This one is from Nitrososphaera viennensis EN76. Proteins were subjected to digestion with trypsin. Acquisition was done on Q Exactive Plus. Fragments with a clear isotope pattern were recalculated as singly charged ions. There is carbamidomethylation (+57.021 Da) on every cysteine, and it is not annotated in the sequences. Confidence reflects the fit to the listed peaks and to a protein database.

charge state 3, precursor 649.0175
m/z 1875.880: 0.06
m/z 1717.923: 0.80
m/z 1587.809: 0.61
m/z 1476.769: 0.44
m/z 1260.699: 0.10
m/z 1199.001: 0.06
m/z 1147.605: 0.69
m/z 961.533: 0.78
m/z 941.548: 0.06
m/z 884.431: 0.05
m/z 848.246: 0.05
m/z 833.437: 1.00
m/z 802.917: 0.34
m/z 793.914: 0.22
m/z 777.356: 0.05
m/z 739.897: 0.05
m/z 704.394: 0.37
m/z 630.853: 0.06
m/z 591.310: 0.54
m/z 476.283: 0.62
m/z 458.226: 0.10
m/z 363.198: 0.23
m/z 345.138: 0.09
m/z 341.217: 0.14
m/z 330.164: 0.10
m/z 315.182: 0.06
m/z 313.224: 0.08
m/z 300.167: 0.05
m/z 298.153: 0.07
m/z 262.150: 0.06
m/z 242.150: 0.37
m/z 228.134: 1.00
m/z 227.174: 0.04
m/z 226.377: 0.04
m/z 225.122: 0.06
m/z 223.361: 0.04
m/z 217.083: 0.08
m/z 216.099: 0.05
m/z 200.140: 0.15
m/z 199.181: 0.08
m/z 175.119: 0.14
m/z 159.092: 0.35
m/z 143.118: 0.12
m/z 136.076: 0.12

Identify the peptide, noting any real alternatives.
GGILQSELWKELDLTSR
Match confidence: 99%

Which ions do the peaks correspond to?
175.12 [y1], 262.15 [y2], 363.20 [y3], 476.28 [y4], 591.31 [y5], 704.39 [y6], 833.44 [y7], 961.53 [y8], 1147.61 [y9], 1260.70 [y10], 630.85 [y10++], 1476.77 [y12], 802.92 [y13++], 1717.92 [y14], 228.13 [b3], 341.22 [b4], 1587.81 [y13-NH3], 793.91 [y13-H2O++], 200.14 [a3], 313.22 [a4], 199.18 [internal-IL-CO], 216.10 [internal-QS], 217.08 [internal-SE], 227.17 [internal-IL], 242.15 [internal-LQ], 315.18 [internal-WK], 330.16 [internal-SEL], 345.14 [internal-QSE], 458.23 [internal-LQSE], 159.09 [imm W]

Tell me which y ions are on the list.
y1, y2, y3, y4, y5, y6, y7, y8, y9, y10, y12, y13 and y14.